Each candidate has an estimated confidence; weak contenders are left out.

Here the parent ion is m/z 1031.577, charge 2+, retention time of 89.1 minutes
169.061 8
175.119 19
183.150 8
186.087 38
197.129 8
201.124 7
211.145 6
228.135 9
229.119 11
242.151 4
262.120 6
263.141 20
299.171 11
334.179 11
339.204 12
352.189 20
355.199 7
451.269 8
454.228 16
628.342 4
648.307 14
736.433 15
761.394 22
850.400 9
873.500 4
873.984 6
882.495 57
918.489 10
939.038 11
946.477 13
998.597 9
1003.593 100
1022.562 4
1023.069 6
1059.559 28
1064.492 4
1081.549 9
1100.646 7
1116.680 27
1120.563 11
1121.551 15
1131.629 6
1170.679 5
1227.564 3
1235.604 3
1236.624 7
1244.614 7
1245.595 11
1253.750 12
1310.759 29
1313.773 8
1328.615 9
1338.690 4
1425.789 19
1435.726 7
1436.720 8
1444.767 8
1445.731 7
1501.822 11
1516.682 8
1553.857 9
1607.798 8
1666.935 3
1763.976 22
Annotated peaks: [(169.061, "b2-NH3"), (175.119, "y1"), (183.150, "int LP-CO"), (186.087, "b2"), (201.124, "int VT"), (211.145, "int LP"), (242.151, "int QL"), (299.171, "b3"), (339.204, "int QLP"), (451.269, "y3"), (454.228, "int PLQD"), (648.307, "int PLQDGH"), (736.433, "y6"), (873.984, "y16-NH3++"), (882.495, "y16++"), (939.038, "y17++"), (946.477, "b9"), (1003.593, "y9"), (1022.562, "precursor-H2O++"), (1023.069, "precursor-NH3++"), (1059.559, "b10"), (1116.680, "y10"), (1253.750, "y11"), (1310.759, "y12"), (1425.789, "y13"), (1553.857, "y14"), (1666.935, "y15"), (1763.976, "y16")]
Peptide candidates:
1. GQLPLQDGHLPAVTAILYR	99%
Modified residues: none
Calculated mass: 2061.1371 Da
Intensity explained: 62%
Bonds covered: 12 of 18
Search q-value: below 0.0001
Protein: Uncharacterized protein (MXAN_4413, Q1D439)
Residues: 143-161
Observed mass: 2061.139 Da
Order not fixed by the main ion series: G1-Q2, P11-V13, T14-I16, L17-Y18

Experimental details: The sample analysed here came from Myxococcus xanthus DK 1622. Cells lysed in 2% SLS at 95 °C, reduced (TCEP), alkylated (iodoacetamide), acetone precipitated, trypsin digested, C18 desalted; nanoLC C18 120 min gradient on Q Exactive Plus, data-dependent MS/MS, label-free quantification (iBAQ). Experimental condition: strain: DK1622 derivative. Protease: trypsin.